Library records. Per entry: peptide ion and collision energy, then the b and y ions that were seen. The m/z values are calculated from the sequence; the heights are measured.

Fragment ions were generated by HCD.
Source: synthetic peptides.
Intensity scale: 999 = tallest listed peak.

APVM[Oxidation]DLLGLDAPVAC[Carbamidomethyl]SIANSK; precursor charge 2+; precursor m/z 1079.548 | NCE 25
147.113 | 25 (y_1) / 169.097 | 38 (b_2) / 234.145 | 81 (y_2) / 268.166 | 51 (b_3) / 348.188 | 135 (y_3) / 415.201 | 150 (b_4) / 419.225 | 232 (y_4) / 530.228 | 193 (b_5)
532.309 | 84 (y_5) / 619.341 | 172 (y_6) / 643.312 | 350 (b_6) / 756.396 | 615 (b_7) / 779.372 | 197 (y_7) / 813.417 | 184 (b_8) / 850.409 | 266 (y_8) / 926.502 | 280 (b_9)
945.969 | 68 (y_18^2) / 949.477 | 30 (y_9) / 1041.529 | 355 (b_10) / 1044.029 | 87 (y_20^2) / 1046.530 | 719 (y_10) / 1112.566 | 324 (b_11) / 1117.567 | 485 (y_11) / 1232.594 | 687 (y_12)
1308.687 | 108 (b_13) / 1345.678 | 222 (y_13) / 1379.724 | 69 (b_14) / 1402.699 | 999 (y_14) / 1515.784 | 366 (y_15) / 1539.755 | 50 (b_15) / 1628.868 | 85 (y_16) / 1739.871 | 43 (b_17)
1743.895 | 80 (y_17)

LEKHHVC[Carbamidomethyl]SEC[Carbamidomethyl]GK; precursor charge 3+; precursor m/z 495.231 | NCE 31
147.113 | 461 (y_1) / 243.134 | 266 (b_2) / 364.165 | 409 (y_3) / 488.702 | 381 (y_8^2) / 496.243 | 999 (b_8^2) / 557.232 | 804 (y_9^2) / 621.279 | 849 (y_10^2) / 685.801 | 689 (y_11^2)
740.270 | 464 (y_6) / 839.339 | 261 (y_7) / 976.398 | 195 (y_8)

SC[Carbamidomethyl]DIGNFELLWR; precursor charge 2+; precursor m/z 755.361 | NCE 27
175.119 | 96 (y_1) / 248.070 | 244 (b_2) / 361.198 | 208 (y_2) / 363.097 | 679 (b_3) / 474.282 | 154 (y_3) / 476.181 | 86 (b_4) / 533.202 | 31 (b_5) / 574.317 | 17 (y_9^2)
587.366 | 143 (y_4) / 647.245 | 20 (b_6) / 711.845 | 28 (y_11^2) / 716.409 | 187 (y_5) / 794.314 | 28 (b_7) / 863.477 | 203 (y_6) / 923.356 | 17 (b_8) / 977.520 | 179 (y_7)
1034.542 | 999 (y_8) / 1036.440 | 15 (b_9) / 1147.626 | 249 (y_9) / 1149.525 | 16 (b_10) / 1262.653 | 406 (y_10) / 1335.604 | 5 (b_11)

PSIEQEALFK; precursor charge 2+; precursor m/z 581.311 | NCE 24
147.113 | 283 (y_1) / 185.092 | 774 (b_2) / 294.181 | 449 (y_2) / 298.176 | 258 (b_3) / 407.265 | 145 (y_3) / 427.219 | 363 (b_4) / 478.302 | 191 (y_4) / 489.269 | 115 (y_8^2)
532.785 | 20 (y_9^2) / 555.277 | 124 (b_5) / 607.345 | 217 (y_5) / 684.320 | 128 (b_6) / 735.404 | 518 (y_6) / 755.357 | 185 (b_7) / 864.446 | 999 (y_7) / 868.441 | 275 (b_8)
977.530 | 984 (y_8) / 1015.509 | 172 (b_9) / 1064.562 | 997 (y_9)

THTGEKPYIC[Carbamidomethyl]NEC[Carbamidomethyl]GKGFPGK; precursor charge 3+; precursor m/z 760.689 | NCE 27
147.113 | 119 (y_1) / 239.114 | 848 (b_2) / 301.187 | 497 (y_3) / 340.162 | 214 (b_3) / 505.277 | 94 (y_5) / 627.274 | 139 (y_11^2) / 654.321 | 81 (b_6) / 683.816 | 86 (y_12^2)
813.874 | 85 (y_14^2) / 850.424 | 172 (y_8) / 877.921 | 110 (y_15^2) / 970.953 | 225 (y_17^2) / 990.441 | 259 (b_17^2) / 1021.477 | 999 (y_18^2) / 1253.540 | 139 (y_11)

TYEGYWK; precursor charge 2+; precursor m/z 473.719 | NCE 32
147.113 | 146 (y_1) / 265.118 | 326 (b_2) / 333.192 | 570 (y_2) / 394.161 | 14 (b_3) / 423.195 | 33 (y_6^2) / 451.182 | 9 (b_4) / 496.255 | 88 (y_3) / 553.277 | 478 (y_4)
614.246 | 4 (b_5) / 682.320 | 999 (y_5) / 845.383 | 220 (y_6)

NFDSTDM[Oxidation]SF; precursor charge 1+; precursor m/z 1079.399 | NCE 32
166.086 | 29 (y_1) / 253.118 | 104 (y_2) / 262.119 | 999 (b_2) / 377.146 | 510 (b_3) / 400.154 | 350 (y_3) / 464.178 | 154 (b_4) / 515.181 | 109 (y_4) / 565.225 | 36 (b_5)
616.228 | 69 (y_5) / 680.252 | 140 (b_6) / 703.260 | 43 (y_6) / 827.288 | 29 (b_7)

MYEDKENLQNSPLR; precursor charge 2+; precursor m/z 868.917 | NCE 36
175.119 | 373 (y_1) / 288.203 | 16 (y_2) / 295.111 | 419 (b_2) / 385.256 | 318 (y_3) / 424.154 | 139 (b_3) / 472.288 | 292 (y_4) / 539.181 | 94 (b_4) / 586.331 | 371 (y_5)
599.831 | 153 (y_10^2) / 657.344 | 118 (y_11^2) / 667.276 | 38 (b_5) / 714.389 | 591 (y_6) / 721.865 | 56 (y_12^2) / 796.318 | 123 (b_6) / 803.397 | 72 (y_13^2) / 827.473 | 421 (y_7)
910.361 | 51 (b_7) / 941.516 | 912 (y_8) / 1023.445 | 60 (b_8) / 1070.559 | 999 (y_9) / 1198.654 | 301 (y_10) / 1313.681 | 288 (y_11) / 1442.723 | 188 (y_12) / 1605.787 | 23 (y_13)

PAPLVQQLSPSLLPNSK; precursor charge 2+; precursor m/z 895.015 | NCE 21
147.113 | 20 (y_1) / 169.097 | 21 (b_2) / 234.145 | 12 (y_2) / 266.150 | 11 (b_3) / 379.234 | 87 (b_4) / 445.241 | 465 (y_4) / 478.302 | 159 (b_5) / 558.325 | 97 (y_5)
606.361 | 82 (b_6) / 671.409 | 12 (y_6) / 734.420 | 90 (b_7) / 810.970 | 999 (y_15^2) / 846.488 | 50 (y_16^2) / 847.504 | 175 (b_8) / 855.493 | 220 (y_8) / 934.536 | 145 (b_9)
942.525 | 210 (y_9) / 1031.588 | 14 (b_10) / 1055.609 | 85 (y_10) / 1183.668 | 73 (y_11) / 1311.727 | 127 (y_12) / 1344.789 | 186 (b_13) / 1410.795 | 42 (y_13)

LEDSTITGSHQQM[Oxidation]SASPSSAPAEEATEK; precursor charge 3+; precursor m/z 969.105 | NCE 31
147.113 | 51 (y_1) / 243.134 | 327 (b_2) / 276.155 | 50 (y_2) / 358.161 | 203 (b_3) / 377.203 | 133 (y_3) / 437.711 | 102 (y_8^2) / 445.193 | 61 (b_4) / 448.240 | 146 (y_4)
546.241 | 84 (b_5) / 577.283 | 129 (y_5) / 608.788 | 206 (y_12^2) / 649.305 | 34 (b_12^2) / 652.304 | 77 (y_13^2) / 706.325 | 101 (y_6) / 777.362 | 87 (y_7) / 801.857 | 31 (b_15^2)
845.373 | 37 (b_16^2) / 874.415 | 999 (y_8) / 945.452 | 213 (y_9) / 1032.484 | 278 (y_10) / 1041.485 | 67 (b_10) / 1073.471 | 54 (y_21^2) / 1119.516 | 146 (y_11) / 1123.995 | 60 (y_22^2)
1169.543 | 47 (b_11) / 1216.569 | 911 (y_12) / 1274.577 | 39 (y_25^2) / 1297.602 | 55 (b_12) / 1303.601 | 233 (y_13) / 1315.580 | 29 (b_26^2) / 1332.090 | 38 (y_26^2) / 1374.638 | 55 (y_14)
1461.670 | 48 (y_15) / 1602.706 | 31 (b_15)

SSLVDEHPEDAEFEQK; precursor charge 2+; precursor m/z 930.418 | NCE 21
147.113 | 89 (y_1) / 275.171 | 158 (y_2) / 288.155 | 75 (b_3) / 387.224 | 105 (b_4) / 404.214 | 75 (y_3) / 502.251 | 107 (b_5) / 551.282 | 181 (y_4) / 615.275 | 124 (y_10^2)
631.293 | 81 (b_6) / 679.797 | 181 (y_11^2) / 737.310 | 186 (y_12^2) / 751.362 | 204 (y_6) / 768.352 | 669 (b_7) / 786.844 | 175 (y_13^2) / 843.386 | 183 (y_14^2) / 857.366 | 149 (b_15^2)
994.448 | 63 (b_9) / 1092.484 | 999 (y_9) / 1109.475 | 250 (b_10) / 1229.543 | 358 (y_10) / 1309.554 | 216 (b_12) / 1358.586 | 156 (y_11) / 1456.623 | 174 (b_13) / 1473.613 | 210 (y_12)
1585.665 | 265 (b_14) / 1713.724 | 118 (b_15)

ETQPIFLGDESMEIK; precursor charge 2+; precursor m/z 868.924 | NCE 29
147.113 | 59 (y_1) / 231.098 | 22 (b_2) / 260.197 | 80 (y_2) / 359.156 | 89 (b_3) / 389.239 | 19 (y_3) / 456.209 | 15 (b_4) / 520.280 | 52 (y_4) / 569.293 | 25 (b_5)
584.781 | 17 (y_10^2) / 607.312 | 93 (y_5) / 689.850 | 409 (y_12^2) / 716.361 | 43 (b_6) / 736.355 | 82 (y_6) / 753.879 | 22 (y_13^2) / 829.445 | 24 (b_7) / 851.382 | 83 (y_7)
908.403 | 782 (y_8) / 1021.487 | 502 (y_9) / 1168.555 | 647 (y_10) / 1281.640 | 79 (y_11) / 1378.692 | 999 (y_12)

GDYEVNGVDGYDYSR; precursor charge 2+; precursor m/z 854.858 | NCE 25
173.056 | 19 (b_2) / 175.119 | 28 (y_1) / 262.151 | 88 (y_2) / 336.119 | 220 (b_3) / 425.214 | 118 (y_3) / 465.162 | 394 (b_4) / 540.241 | 153 (y_4) / 564.230 | 218 (b_5)
573.247 | 14 (y_10^2) / 622.781 | 27 (y_11^2) / 678.273 | 41 (b_6) / 687.302 | 15 (y_12^2) / 703.305 | 47 (y_5) / 735.294 | 49 (b_7) / 760.326 | 354 (y_6) / 768.834 | 39 (y_13^2)
834.363 | 61 (b_8) / 875.353 | 709 (y_7) / 949.390 | 17 (b_9) / 974.421 | 152 (y_8) / 1006.411 | 6 (b_10) / 1031.443 | 579 (y_9) / 1145.486 | 999 (y_10) / 1169.475 | 12 (b_11)
1244.554 | 360 (y_11) / 1284.501 | 4 (b_12) / 1373.597 | 74 (y_12) / 1536.660 | 5 (y_13)